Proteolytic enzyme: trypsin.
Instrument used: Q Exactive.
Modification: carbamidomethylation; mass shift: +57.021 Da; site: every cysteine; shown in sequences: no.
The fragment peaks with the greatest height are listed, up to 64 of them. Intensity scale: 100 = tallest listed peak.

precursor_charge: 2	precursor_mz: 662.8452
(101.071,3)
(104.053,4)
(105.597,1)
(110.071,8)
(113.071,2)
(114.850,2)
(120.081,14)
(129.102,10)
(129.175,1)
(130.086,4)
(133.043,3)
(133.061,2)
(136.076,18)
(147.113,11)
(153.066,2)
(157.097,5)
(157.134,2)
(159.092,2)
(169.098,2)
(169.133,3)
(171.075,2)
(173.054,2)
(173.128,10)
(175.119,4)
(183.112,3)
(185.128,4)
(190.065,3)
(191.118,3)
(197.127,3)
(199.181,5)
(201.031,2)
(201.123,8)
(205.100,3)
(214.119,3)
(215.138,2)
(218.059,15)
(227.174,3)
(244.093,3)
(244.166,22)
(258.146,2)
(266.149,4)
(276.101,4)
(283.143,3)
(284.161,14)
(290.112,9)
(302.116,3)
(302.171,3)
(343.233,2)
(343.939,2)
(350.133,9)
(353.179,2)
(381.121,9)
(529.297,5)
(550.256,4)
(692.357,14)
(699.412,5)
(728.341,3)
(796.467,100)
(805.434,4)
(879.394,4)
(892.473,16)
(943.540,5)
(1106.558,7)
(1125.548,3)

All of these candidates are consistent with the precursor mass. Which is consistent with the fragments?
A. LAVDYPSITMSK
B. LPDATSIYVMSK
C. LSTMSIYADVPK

Best fit: C
Count of matched b and y ions: 2 for A, 1 for B and 9 for C.

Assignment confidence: almost certain, 99%
Explained peaks:
104.05 → M immonium
129.10 → y1-18
130.09 → y1-17
136.08 → Y immonium
147.11 → y1
173.13 → a2
183.11 → b2-18
201.12 → b2
244.17 → y2
284.16 → b3-18
302.17 → b3
343.23 → y3
350.13 → internal-YAD
529.30 → y5
692.36 → y6
805.43 → y7
892.47 → y8
1106.56 → y10-18